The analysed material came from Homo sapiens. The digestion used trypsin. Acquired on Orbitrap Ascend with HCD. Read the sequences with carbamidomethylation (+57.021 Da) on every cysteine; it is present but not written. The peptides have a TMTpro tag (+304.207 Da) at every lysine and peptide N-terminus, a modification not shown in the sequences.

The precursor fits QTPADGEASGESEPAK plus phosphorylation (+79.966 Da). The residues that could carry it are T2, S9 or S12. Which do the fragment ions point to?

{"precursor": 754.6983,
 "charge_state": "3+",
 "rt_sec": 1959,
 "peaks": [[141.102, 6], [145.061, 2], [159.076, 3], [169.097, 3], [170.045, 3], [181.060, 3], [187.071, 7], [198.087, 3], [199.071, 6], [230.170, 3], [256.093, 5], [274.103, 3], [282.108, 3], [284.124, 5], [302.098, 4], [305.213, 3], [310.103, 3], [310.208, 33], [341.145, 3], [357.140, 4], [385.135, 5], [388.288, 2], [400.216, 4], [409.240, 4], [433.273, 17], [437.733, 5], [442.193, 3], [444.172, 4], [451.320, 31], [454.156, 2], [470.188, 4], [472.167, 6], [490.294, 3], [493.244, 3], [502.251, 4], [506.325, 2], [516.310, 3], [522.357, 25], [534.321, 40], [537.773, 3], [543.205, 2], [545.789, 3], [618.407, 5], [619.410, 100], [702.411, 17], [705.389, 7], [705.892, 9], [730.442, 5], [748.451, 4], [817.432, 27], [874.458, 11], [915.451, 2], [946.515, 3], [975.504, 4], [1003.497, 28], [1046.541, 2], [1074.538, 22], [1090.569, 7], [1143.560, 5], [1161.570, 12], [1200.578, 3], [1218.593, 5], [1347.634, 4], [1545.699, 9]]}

Agreement with b9 at 1161.570, b10 at 1218.593 and b11 at 1347.634 is found for S12 but not for S9. Modification at S12 explains b2 at 534.321, b5 at 817.432 and b7 at 1003.497; modification at T2 does not. The residue carrying it is S12: QTPADGEASGES(ph)EPAK.

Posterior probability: 99%
Fragment assignments: internal-PA-CO (141.102) | internal-SG (145.061) | internal-AS (159.076) | internal-PA (169.097) | internal-AD (187.071) | internal-SGE-H2O (256.093) | internal-SGE (274.103) | internal-PAD (284.124) | internal-DGE (302.098) | whole tag (305.213) | y3²⁺ (310.208) | internal-PADG (341.145) | y5-H3PO4²⁺ (409.240) | b1 (433.273) | y1 (451.320) | internal-PADGE (470.188) | a2 (506.325) | b2-H2O (516.310) | y2 (522.357) | b2 (534.321) | y8-H3PO4²⁺ (545.789) | y3 (619.410) | b4 (702.411) | y4-H2O (730.442) | y4 (748.451) | b5 (817.432) | b6 (874.458) | y5 (915.451) | y6-H3PO4 (946.515) | a7 (975.504) | b7 (1003.497) | a8 (1046.541) | b8 (1074.538) | y8-H3PO4 (1090.569) | b9-H2O (1143.560) | b9 (1161.570) | b10-H2O (1200.578) | b10 (1218.593) | b11 (1347.634) | b13-H3PO4 (1545.699)